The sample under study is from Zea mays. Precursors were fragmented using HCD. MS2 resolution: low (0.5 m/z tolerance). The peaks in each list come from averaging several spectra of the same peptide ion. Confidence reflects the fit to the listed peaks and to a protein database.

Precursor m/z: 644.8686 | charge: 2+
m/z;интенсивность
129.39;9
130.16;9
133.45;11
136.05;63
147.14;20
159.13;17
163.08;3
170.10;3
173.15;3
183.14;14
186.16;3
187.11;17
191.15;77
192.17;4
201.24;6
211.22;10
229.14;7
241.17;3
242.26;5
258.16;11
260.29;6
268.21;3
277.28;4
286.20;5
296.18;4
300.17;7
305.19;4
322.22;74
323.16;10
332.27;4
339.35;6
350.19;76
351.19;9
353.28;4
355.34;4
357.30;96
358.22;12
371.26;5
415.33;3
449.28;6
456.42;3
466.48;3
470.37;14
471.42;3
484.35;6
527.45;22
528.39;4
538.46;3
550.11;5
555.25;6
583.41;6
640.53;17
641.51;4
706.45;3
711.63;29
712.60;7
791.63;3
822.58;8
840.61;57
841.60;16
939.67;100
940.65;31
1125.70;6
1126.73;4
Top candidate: YWVEALGLPIK
Confidence in the match: 99%
Alternatives: none found
Mods: none | Monoisotopic mass: 1287.7227 Da | Bond coverage: 10 of 10 | Residues whose order the peaks leave open: none
Fragment ions: y(9) 939.67 | y(3) 357.30 | b(2) 350.19 | a(2) 322.22 | y(8) 840.61 | y(9) iso1 940.65 | y(7) 711.63 | y(5) 527.45 | y(1) 147.14 | W immonium 159.13 | y(6) 640.53 | y(8) iso1 841.60 | y(4) 470.37 | y(3) iso1 358.22 | b(2) iso1 351.19 | y(8)-H2O 822.58 | y(7) iso1 712.60 | y(10) 1125.70 | y(3)-H2O 339.35 | y(2) 260.29 | b(3) 449.28 | y(2)-H2O 242.26 | b(2)-H2O 332.27 | y(6) iso1 641.51 | y(5) iso1 528.39 | y(10) iso1 1126.73 | y(4) iso1 471.42